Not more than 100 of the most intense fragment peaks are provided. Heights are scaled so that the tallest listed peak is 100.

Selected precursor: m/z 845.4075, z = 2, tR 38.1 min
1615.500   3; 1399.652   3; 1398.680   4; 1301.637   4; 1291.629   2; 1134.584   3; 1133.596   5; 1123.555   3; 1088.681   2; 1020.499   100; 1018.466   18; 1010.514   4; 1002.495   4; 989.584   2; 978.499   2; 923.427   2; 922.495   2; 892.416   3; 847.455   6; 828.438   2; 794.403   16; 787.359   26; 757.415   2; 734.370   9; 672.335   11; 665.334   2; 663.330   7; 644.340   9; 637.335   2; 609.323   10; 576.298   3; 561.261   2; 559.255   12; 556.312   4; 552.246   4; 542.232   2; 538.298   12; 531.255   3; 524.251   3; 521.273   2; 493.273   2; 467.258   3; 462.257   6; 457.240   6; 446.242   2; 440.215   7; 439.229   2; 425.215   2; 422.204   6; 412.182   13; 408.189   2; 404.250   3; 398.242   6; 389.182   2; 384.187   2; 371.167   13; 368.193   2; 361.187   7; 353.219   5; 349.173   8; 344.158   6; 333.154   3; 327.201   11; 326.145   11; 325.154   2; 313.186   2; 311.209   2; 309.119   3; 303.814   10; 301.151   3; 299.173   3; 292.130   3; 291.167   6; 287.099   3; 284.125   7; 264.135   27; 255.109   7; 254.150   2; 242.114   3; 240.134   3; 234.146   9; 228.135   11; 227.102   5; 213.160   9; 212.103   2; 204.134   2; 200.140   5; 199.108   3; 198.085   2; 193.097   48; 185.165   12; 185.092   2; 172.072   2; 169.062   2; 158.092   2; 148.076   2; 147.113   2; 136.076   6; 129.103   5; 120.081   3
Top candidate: (cam)-YAPSGFYIASGDISGK
Reliability: 0.75
Observed mass: 1688.800 Da
Fragment annotation: 120.081: Imm-F, 129.103: y1-H2O, 136.076: Imm-Y, 147.113: y1, 193.097: a1, 204.134: y2, 242.114: internal PSG, 264.135: a2, 291.167: y3, 292.130: b2, 361.187: a3, 371.167: b3-H2O, 389.182: b3, 404.250: y4, 552.246: internal PSGFY, 576.298: y6, 663.330: y7, 734.370: y8, 847.455: y9, 1010.514: y10, 1301.637: y13, 1398.680: y14, 1399.652: b13

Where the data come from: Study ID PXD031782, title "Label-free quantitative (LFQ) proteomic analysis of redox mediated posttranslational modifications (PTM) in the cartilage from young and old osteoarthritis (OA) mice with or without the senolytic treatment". Source species: Mus musculus. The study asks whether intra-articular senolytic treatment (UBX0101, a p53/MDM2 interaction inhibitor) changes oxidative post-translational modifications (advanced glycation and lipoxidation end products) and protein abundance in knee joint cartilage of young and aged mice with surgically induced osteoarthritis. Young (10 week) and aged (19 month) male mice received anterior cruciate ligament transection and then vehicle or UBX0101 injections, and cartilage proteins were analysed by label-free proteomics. The sample: strain: C57BL/6; material: knee joint cartilage; health: osteoarthritis (anterior cruciate ligament transection). Digestion was done with trypsin. The spectra were recorded on Q Exactive HF.